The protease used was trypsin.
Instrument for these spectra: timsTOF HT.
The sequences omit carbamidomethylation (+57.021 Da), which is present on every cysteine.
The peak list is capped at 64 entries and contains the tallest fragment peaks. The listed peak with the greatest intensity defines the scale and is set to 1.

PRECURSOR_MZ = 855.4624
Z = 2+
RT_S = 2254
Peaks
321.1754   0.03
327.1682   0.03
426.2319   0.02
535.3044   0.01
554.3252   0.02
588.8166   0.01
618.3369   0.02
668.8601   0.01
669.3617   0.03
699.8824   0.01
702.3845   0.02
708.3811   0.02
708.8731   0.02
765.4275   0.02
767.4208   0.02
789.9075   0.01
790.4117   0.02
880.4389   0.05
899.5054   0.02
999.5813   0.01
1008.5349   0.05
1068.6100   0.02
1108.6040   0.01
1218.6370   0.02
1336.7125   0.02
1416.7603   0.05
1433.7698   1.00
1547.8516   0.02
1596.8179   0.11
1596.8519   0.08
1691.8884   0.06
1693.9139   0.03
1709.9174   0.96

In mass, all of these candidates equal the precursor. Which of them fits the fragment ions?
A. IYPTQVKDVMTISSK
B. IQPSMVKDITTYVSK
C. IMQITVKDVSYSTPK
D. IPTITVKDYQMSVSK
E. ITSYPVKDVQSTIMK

Choice A (IYPTQVKDVMTISSK). The counts of b and y ions that match are 11 for A, 2 for B, 2 for C, 2 for D and 2 for E.

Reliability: almost certain
Annotated peaks: y3 = 321.1754, int. PTQ = 327.1682, int. PTQV = 426.2319, y5 = 535.3044, int. PTQVK = 554.3252, y11²⁺ = 618.3369, y12²⁺ = 668.8601, b6 = 702.3845, y13-H2O²⁺ = 708.3811, y13-NH3²⁺ = 708.8731, y7 = 765.4275, y14-H2O²⁺ = 789.9075, y14-NH3²⁺ = 790.4117, y8 = 880.4389, y9 = 1008.5349, y11-NH3 = 1218.6370, y12 = 1336.7125, y13-NH3 = 1416.7603, y13 = 1433.7698, y14 = 1596.8179, parent = 1709.9174